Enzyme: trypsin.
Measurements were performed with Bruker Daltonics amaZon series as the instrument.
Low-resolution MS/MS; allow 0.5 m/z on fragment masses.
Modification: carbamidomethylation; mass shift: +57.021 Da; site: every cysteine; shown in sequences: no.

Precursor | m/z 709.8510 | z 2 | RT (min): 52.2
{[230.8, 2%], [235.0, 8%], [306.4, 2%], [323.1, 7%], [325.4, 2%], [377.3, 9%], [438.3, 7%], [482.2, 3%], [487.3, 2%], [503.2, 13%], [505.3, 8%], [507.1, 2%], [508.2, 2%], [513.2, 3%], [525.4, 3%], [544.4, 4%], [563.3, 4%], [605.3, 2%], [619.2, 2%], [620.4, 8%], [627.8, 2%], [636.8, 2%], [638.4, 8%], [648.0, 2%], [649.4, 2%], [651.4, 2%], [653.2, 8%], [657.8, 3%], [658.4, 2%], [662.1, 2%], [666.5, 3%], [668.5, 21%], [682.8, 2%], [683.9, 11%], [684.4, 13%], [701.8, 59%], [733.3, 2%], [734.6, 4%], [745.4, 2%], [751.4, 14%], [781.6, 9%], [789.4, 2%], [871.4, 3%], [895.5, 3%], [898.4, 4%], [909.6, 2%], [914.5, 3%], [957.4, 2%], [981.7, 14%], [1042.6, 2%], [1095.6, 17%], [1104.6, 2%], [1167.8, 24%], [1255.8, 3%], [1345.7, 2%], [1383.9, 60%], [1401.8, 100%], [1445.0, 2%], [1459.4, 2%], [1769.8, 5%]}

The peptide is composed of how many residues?
Length: 12 residues.

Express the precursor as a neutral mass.
By the relation M = (m/z − 1.00728) × 2, M is 1417.687 Da.

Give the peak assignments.
1167.8 y10 | 668.5 y5 | 751.4 b7 | 981.7 y8 | 781.6 y6 | 377.3 y3 | 638.4 b6 | 235.0 b2-17 | 505.3 y4 | 620.4 b6-18 | 653.2 y11^2+ | 438.3 b4 | 323.1 b3 | 734.6 b7-17 | 525.4 b5 | 1255.8 b11-17 | 914.5 b8 | 306.4 b3-17 | 1042.6 b9

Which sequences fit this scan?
{"NHADSLIYQTEK": "very strong"}

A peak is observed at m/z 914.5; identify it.
m/z 914.5 is labelled b8, which refers to the first 8 residues (NHADSLIY), charge 1+.